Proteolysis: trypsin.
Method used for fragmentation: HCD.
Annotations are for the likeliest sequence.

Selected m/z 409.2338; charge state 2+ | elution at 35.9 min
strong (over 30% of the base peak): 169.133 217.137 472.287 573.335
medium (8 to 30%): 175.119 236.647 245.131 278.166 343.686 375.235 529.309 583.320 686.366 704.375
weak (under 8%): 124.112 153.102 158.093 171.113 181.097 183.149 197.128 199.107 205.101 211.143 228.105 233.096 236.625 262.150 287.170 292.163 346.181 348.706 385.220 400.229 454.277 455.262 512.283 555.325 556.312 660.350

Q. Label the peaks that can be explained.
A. 158.093: y1-NH3; 171.113: internal TP-CO; 175.119: y1; 181.097: internal TP-H2O; 183.149: internal PL-CO; 199.107: internal TP; 205.101: internal MT-CO; 211.143: internal PL; 217.137: a2; 233.096: internal MT; 236.647: y4++; 245.131: b2; 262.150: y2; 278.166: y5-H2O++; 287.170: y5++; 343.686: y6-H2O++; 346.181: b3; 375.235: y3; 400.229: prec-H2O++; 454.277: y4-H2O; 455.262: y4-NH3; 472.287: y4; 555.325: y5-H2O; 556.312: b5; 573.335: y5; 686.366: y6-H2O; 704.375: y6

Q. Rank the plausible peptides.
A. LMTPLSR (confidence 99%)

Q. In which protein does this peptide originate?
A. Zinc finger protein 704 (ZNF704, Q6ZNC4), residues 287 to 293.

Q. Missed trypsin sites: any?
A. Missed sites: 0.

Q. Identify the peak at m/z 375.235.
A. The peak at m/z 375.235 belongs to y3, i.e. the last 3 residues (LSR), charge 1+.

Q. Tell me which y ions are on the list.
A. y1, y2, y3, y4, y5 and y6.